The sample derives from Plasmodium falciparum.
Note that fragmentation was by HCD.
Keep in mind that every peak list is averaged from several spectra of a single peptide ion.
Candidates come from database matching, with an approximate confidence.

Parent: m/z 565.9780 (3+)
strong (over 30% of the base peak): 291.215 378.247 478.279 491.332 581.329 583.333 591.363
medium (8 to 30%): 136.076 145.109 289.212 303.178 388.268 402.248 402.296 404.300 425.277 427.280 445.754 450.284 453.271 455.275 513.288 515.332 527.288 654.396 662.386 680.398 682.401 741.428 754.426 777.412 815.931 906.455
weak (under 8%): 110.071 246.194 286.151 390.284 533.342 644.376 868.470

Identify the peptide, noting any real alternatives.
(+144.10)-YGILYNSSYISK(+144.10) - near certain, 99%

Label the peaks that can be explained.
immonium Y: 136.076
cleaved tag: 145.109
y1: 291.215
y2: 378.247
a3: 450.284
b3: 478.279
y3: 491.332
b4: 591.363
y4: 654.396
y5: 741.428
b5: 754.426
b6: 868.470

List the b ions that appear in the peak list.
b3, b4, b5 and b6.